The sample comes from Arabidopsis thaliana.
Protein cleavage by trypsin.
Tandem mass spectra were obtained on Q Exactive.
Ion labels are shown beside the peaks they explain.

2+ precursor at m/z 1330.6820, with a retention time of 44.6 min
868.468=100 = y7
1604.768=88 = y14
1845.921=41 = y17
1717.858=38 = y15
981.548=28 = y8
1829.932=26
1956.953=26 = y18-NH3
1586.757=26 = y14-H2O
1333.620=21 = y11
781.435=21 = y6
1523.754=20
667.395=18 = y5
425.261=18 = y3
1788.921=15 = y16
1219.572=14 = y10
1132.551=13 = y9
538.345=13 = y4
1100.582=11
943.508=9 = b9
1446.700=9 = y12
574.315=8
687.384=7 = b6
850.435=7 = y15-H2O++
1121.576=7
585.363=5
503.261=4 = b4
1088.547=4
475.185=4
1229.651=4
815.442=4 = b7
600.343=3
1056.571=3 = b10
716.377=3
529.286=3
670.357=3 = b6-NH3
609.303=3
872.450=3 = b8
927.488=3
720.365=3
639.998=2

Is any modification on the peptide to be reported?
Yes, modified as follows: trioxidation on C16.

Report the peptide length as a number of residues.
24 residues long.

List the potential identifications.
VFQQALQGAIGTLNSC[Trioxidation]LSNELHLR 90%

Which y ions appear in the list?
y3, y4, y5, y6, y7, y8, y9, y10, y11, y12, y14, y15, y16 and y17.

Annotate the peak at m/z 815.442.
The ion b7 accounts for m/z 815.442: the first 7 residues (VFQQALQ), charge 1+.

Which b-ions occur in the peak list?
b4, b6, b7, b8, b9 and b10.